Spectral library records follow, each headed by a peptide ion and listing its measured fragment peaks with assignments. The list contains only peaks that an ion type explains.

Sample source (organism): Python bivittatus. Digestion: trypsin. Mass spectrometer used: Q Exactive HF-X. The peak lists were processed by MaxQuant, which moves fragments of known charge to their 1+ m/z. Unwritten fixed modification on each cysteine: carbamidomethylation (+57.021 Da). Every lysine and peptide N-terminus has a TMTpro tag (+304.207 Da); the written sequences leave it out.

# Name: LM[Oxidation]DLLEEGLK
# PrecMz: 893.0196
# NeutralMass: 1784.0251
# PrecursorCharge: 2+
| mass/charge | Relative intensity | label |
| --- | --- | --- |
| 305.2145 | 54 | cleaved tag |
| 390.3039 | 19 | a1+ |
| 418.2986 | 52 | b1+ |
| 451.3199 | 100 | y1+ |
| 564.4032 | 17 | y2+ |
| 616.3633 | 28 | b3-CH4SO+ |
| 621.4256 | 41 | y3+ |
| 680.3605 | 17 | b3+ |
| 729.4469 | 15 | b4-CH4SO+ |
| 750.4686 | 31 | y4+ |
| 793.4448 | 12 | b4+ |
| 842.5306 | 13 | b5-CH4SO+ |
| 879.5105 | 26 | y5+ |
| 906.5294 | 10 | b5+ |
| 971.5724 | 23 | b6-CH4SO+ |
| 992.5948 | 19 | y6+ |
| 1035.5723 | 10 | b6+ |
| 1100.6162 | 20 | b7-CH4SO+ |
| 1105.6812 | 27 | y7+ |
| 1157.6362 | 14 | b8-CH4SO+ |
| 1270.7224 | 16 | b9-CH4SO+ |
| 1303.7452 | 17 | y9-CH4SO+ |
Certainty: 0.99